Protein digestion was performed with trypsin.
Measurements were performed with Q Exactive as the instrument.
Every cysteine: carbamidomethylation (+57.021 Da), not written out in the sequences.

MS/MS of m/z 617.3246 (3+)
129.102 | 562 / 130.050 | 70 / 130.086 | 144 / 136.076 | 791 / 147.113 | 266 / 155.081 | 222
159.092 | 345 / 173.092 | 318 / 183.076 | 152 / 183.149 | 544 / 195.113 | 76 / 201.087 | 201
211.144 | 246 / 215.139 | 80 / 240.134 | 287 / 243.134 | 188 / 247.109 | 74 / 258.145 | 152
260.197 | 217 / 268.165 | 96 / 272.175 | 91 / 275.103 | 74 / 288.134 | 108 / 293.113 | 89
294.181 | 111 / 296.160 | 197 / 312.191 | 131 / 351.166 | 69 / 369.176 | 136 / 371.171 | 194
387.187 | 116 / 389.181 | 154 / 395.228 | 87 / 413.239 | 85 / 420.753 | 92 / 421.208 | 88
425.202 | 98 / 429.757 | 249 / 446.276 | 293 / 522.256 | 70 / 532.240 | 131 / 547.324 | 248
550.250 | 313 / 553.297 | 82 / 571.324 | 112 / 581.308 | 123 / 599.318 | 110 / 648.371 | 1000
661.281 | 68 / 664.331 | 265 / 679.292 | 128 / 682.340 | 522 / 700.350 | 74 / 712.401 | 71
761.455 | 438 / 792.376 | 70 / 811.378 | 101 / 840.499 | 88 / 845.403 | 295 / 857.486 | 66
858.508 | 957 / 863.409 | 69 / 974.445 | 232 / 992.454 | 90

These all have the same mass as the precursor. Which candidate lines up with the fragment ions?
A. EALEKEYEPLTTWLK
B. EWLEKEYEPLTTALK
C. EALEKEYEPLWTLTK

Final answer: A, EALEKEYEPLTTWLK.

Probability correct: 0.99
Ion assignments: 648.371 -> y5+ | 858.508 -> y7+ | 136.076 -> imm Y | 129.102 -> y1-H2O+ | 183.149 -> internal-PL-CO | 682.340 -> b6-H2O+ | 761.455 -> y6+ | 159.092 -> imm W | 173.092 -> a2+ | 550.250 -> internal-EKEY | 845.403 -> b7-H2O+ | 446.276 -> y3+ | 240.134 -> internal-EK-H2O | 147.113 -> y1+ | 429.757 -> y7++ | 547.324 -> y4+ | 211.144 -> internal-PL | 974.445 -> b8-H2O+ | 260.197 -> y2+ | 201.087 -> b2+ | 296.160 -> b3-H2O+ | 371.171 -> internal-TTW-H2O | 243.134 -> internal-LE | 389.181 -> internal-TTW | 183.076 -> b2-H2O+ | 258.145 -> internal-EK | 130.086 -> y1-NH3+ | 369.176 -> internal-EKE-H2O | 312.191 -> internal-PLT | 387.187 -> internal-EKE | 294.181 -> internal-PLT-H2O | 599.318 -> internal-PLTTW | 288.134 -> internal-TW | 425.202 -> b4-H2O+ | 420.753 -> y7-H2O++ | 992.454 -> b8+ | 293.113 -> internal-EY | 840.499 -> y7-H2O+ | 421.208 -> internal-KEY | 413.239 -> internal-PLTT | 553.297 -> b5-H2O+ | 215.139 -> internal-LT | 700.350 -> b6+ | 275.103 -> internal-EY-H2O | 712.401 -> internal-PLTTWL | 863.409 -> b7+